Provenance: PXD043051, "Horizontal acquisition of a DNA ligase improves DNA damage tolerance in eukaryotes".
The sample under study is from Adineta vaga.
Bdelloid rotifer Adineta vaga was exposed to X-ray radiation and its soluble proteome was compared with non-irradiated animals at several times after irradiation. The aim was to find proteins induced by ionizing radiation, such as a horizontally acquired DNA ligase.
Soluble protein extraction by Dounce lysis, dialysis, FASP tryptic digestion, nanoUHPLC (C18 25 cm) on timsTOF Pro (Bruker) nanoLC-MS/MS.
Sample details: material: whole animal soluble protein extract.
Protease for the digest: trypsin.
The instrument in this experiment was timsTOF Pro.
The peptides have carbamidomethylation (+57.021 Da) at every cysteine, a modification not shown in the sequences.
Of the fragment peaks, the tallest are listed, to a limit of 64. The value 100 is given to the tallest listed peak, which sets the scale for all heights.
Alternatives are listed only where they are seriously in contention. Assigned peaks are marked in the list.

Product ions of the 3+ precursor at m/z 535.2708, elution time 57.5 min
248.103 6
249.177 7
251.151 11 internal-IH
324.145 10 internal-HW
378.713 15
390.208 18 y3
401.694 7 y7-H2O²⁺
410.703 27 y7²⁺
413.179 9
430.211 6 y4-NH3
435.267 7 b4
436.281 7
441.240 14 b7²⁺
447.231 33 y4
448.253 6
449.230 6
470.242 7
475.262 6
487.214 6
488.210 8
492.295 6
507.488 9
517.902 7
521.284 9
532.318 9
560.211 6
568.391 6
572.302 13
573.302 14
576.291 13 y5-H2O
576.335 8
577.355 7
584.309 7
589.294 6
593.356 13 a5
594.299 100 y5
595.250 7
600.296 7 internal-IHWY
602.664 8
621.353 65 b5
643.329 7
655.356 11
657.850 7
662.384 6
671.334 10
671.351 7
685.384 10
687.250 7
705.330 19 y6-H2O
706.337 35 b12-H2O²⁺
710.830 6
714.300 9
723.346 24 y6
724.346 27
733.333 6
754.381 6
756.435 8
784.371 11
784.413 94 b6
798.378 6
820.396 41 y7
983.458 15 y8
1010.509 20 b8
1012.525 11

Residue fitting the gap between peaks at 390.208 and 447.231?
Gap 57.023: glycine (G), residue mass 57.021.

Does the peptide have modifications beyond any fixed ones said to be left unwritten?
The answer is no.

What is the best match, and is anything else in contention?
AIIHWYPEFGTNR
Match confidence: near certain

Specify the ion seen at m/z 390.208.
mz=390.208; ion=y3; description=the last 3 residues (TNR), charge 1+